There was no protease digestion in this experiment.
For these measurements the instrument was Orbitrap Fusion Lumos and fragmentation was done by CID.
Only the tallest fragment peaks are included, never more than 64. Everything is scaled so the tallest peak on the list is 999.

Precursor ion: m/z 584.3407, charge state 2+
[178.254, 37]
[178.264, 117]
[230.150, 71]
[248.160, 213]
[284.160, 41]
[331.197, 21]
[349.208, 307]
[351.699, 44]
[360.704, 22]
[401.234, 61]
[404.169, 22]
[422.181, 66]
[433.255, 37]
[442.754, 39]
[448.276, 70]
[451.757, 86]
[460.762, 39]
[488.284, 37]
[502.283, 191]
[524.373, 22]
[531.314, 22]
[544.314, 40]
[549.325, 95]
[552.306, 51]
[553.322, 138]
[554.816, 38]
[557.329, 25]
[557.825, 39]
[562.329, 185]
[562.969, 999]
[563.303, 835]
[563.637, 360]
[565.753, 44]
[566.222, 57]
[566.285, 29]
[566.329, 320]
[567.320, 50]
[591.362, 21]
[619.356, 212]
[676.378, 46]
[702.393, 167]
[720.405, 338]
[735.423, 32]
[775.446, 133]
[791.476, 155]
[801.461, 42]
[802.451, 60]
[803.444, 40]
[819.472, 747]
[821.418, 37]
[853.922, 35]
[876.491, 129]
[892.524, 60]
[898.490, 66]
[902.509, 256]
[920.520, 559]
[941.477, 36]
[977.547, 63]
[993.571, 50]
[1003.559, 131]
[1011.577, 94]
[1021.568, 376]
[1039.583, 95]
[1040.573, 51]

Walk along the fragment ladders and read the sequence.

A neutral mass of 1166.667 Da follows from the precursor at m/z 584.3407 with charge 2+.

Stepping through the y ions from the C-terminus, beginning from water plus a proton (19.018):
y2 248.160: +229.142 = perhaps K + T (order unknown)
y3 349.208: +101.048 = T
y4 448.276: +99.068 = V
y5 549.325: +101.049 = T
y 735.423: +186.098 = perhaps W, or S + V (order unknown)
y 898.490: +163.067 = Y
y 1011.577: +113.087 = L/I
Step from the final y ion to the whole peptide (MH+): 156.10 = R

b ions read from the N-terminal end; the starting point is a proton (1.007):
b 433.255: +432.248 = a stretch of undetermined residues
b 619.356: +186.101 = perhaps S + V (order unknown)
b 720.405: +101.049 = T
b 819.472: +99.067 = V
b 920.520: +101.048 = T
b 1021.568: +101.048 = T
The last b ion falls 128.10 short of MH+ minus water, which corresponds to K

These steps get as far as RLY{186.101}TVTTK, leaving the gaps open. Leu and Ile weigh the same, so both are written L.

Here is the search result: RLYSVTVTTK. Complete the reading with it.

186.101: SV, 186.100 by calculation
The peptide's calculated mass is 1166.666 Da.

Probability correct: 99%
Interpreted peaks: 248.16 y2, 349.21 y3, 448.28 y4, 549.33 y5, 735.42 y7, 898.49 y8, 1011.58 y9, 433.26 b3, 619.36 b5, 720.41 b6, 360.70 b6^2, 819.47 b7, 920.52 b8, 460.76 b8^2, 1021.57 b9, 230.15 y2-H2O, 331.20 y3-H2O, 531.31 y5-H2O, 993.57 y9-H2O, 502.28 b4-H2O, 702.39 b6-H2O, 351.70 b6-H2O^2, 801.46 b7-H2O, 802.45 b7-NH3, 401.23 b7-H2O^2, 902.51 b8-H2O, 451.76 b8-H2O^2, 1003.56 b9-H2O, 591.36 a5, 791.48 a7, 892.52 a8